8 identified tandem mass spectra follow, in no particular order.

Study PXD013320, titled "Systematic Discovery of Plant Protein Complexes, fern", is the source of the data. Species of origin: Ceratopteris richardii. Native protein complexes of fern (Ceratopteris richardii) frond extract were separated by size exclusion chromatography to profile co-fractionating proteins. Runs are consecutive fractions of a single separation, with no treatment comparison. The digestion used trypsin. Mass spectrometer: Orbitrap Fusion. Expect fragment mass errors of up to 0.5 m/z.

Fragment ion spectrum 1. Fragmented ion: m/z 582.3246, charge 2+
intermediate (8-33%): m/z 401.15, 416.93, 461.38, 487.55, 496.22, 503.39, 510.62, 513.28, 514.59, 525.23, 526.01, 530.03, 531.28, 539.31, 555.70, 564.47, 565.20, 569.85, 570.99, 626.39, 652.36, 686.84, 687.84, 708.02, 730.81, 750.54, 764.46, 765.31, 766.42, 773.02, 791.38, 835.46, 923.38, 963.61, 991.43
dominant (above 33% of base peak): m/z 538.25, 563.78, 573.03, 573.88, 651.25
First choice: SLGAAIIYNNK
Confidence: secure
Monoisotopic mass: 1162.6346 Da; Explained intensity: 40%; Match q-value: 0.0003; From protein: Uncharacterized protein (KP509_29G015500, A0A8T2R4U9); Observed mass: 1162.635 Da
Interpreted peaks:
precursor-H2O++ 573.03
y4 538.25
y5 651.25
y6 764.46
b6 513.28
y9 963.61
y7 835.46
y4 isotope 539.31
b7 626.39
y6 isotope 765.31
y5 isotope 652.36

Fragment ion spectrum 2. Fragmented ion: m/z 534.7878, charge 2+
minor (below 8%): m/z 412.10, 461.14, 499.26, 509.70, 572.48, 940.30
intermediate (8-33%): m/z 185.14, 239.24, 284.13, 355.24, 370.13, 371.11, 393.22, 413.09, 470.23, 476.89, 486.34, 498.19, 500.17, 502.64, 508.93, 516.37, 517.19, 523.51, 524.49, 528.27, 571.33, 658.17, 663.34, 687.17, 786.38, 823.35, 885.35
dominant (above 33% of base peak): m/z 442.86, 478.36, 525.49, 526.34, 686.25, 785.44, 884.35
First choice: LAVVDASHEK
Confidence: secure
Monoisotopic mass: 1067.5611 Da; Explained intensity: 69%; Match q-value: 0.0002; From protein: Flavodoxin-like domain-containing protein (KP509_22G003200, A0A8T2S5E4); Observed mass: 1067.561 Da
Interpreted peaks:
y7 785.44
y8++ 442.86
precursor-H2O++ 525.49
y6 686.25
y8 884.35
y9++ 478.36
y8 isotope 885.35
y7 isotope 786.38
y5 571.33
b3 284.13
y6 isotope 687.17
b5 498.19
b2 185.14
y4 500.17
a4 355.24
y7++ 393.22
a5 470.23
y3 413.09
y5 isotope 572.48

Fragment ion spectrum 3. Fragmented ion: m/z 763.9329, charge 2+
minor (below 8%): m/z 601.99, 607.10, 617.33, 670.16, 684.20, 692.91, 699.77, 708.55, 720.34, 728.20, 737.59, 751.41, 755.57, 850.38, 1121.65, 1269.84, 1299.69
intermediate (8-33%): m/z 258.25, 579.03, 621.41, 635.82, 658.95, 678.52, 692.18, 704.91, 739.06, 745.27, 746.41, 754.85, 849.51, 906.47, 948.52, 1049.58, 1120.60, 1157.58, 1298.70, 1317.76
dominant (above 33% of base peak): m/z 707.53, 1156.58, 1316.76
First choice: IPPVATVVEGELFR
Confidence: secure
Monoisotopic mass: 1525.8504 Da; Explained intensity: 52%; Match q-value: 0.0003; From protein: Formamidase (KP509_14G081500, A0A8T2TDJ1); Observed mass: 1525.851 Da
Interpreted peaks:
y13++ 707.53
y12 1316.76
y12 isotope 1317.76
precursor-H2O++ 754.85
y12++ 658.95
y7 849.51
y9 1049.58
y5 621.41
b9 906.47
b7 678.52
y8 948.52
y10 1120.60
y12-H2O 1298.70
y7 isotope 850.38
y10 isotope 1121.65

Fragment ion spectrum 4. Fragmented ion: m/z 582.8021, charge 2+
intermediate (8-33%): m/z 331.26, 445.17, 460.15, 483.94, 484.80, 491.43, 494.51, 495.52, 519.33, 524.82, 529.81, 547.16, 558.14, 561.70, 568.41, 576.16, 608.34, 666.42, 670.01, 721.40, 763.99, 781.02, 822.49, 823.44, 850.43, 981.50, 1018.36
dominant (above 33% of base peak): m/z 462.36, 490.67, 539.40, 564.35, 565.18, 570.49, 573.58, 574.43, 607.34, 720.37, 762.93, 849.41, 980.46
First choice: SPMEIFEALK
Confidence: secure
Monoisotopic mass: 1163.5896 Da; Explained intensity: 48%; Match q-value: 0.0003; From protein: phosphoenolpyruvate carboxylase (KP509_20G053500, A0A8T2SG43); Observed mass: 1163.590 Da
Interpreted peaks:
y9++ 539.40
precursor-H2O++ 573.58
y6 720.37
y7 849.41
y8++ 490.67
y8 980.46
y5 607.34
b4 445.17
y7 isotope 850.43
y6 isotope 721.40
b5 558.14
b9 1018.36
y4 460.15
y8 isotope 981.50
y5 isotope 608.34
y3 331.26

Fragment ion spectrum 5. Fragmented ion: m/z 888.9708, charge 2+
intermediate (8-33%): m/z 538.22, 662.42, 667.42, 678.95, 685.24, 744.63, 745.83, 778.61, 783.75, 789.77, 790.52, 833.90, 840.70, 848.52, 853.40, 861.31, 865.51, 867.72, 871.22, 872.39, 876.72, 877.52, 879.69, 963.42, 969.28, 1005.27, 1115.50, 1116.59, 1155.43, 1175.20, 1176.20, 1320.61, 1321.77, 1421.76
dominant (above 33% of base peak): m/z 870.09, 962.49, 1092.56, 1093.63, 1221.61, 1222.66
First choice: AANVTVEPFWPSLFAK
Confidence: probable
Monoisotopic mass: 1775.9247 Da; Explained intensity: 50%; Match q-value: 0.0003; From protein: 60S acidic ribosomal protein P1 (KP509_01G125200, A0A8T2VKU8); Observed mass: 1775.927 Da
Interpreted peaks:
y9 1092.56
y10 1221.61
y10 isotope 1222.66
y9 isotope 1093.63
y6 662.42
y11 1320.61
b7 685.24
y12 1421.76
y11 isotope 1321.77
y7 848.52
y15++ 853.40
b7-H2O 667.42
b10 1115.50
b6-H2O 538.22

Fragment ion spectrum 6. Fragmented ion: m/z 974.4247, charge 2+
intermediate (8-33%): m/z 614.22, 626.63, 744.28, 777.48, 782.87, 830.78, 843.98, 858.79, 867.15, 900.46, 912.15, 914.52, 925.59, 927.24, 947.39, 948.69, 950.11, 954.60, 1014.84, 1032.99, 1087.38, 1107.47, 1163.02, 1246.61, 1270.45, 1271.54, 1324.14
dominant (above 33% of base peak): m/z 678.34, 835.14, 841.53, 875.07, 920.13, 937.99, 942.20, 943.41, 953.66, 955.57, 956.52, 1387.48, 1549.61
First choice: VANNYDSDDIYAGDIM[Oxidation]R
Confidence: probable
Monoisotopic mass: 1946.8316 Da; Explained intensity: 16%; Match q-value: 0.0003; From protein: LysM domain-containing protein (KP509_05G015500, A0A8T2UNM1); Observed mass: 1946.835 Da
Interpreted peaks:
y6 678.34
y13 1549.61
y7 841.53
y11 1271.54
b10 1107.47
b11 1270.45

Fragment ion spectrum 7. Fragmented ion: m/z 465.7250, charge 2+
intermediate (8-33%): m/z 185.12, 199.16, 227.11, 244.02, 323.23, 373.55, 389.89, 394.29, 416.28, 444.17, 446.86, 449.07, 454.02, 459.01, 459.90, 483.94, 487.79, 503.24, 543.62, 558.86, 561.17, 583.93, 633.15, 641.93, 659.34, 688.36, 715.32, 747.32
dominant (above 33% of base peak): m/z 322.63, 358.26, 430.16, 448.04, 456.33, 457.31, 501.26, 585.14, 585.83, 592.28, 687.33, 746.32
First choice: NEWAPASR
Confidence: probable
Monoisotopic mass: 929.4355 Da; Explained intensity: 15%; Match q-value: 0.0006; From protein: N-acyl-aliphatic-L-amino acid amidohydrolase (KP509_15G005100, A0A8T2T0R0); Observed mass: 929.435 Da
Interpreted peaks:
b3 or y4 430.16
y6 687.33
y5 501.26
b2 244.02
y6 isotope 688.36
b2-NH3 227.11

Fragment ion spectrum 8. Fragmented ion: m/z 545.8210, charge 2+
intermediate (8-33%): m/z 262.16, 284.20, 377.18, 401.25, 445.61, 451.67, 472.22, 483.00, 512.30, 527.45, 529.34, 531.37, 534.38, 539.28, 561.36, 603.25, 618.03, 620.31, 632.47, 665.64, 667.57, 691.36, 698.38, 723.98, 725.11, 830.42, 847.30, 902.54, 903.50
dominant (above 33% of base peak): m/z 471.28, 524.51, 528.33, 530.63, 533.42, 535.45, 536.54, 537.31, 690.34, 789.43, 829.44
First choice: STIVSLLTEK
Confidence: secure
Monoisotopic mass: 1089.6281 Da; Explained intensity: 27%; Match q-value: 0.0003; From protein: SRP54-type proteins GTP-binding domain-containing protein (KP509_28G055700, A0A8T2REW4); Observed mass: 1089.627 Da
Interpreted peaks:
precursor-H2O++ 536.54
y6 690.34
y7 789.43
y8 902.54
b4 401.25
y5 603.25
y6 isotope 691.36
y8++ 451.67
b3-H2O 284.20
y8 isotope 903.50
y3 377.18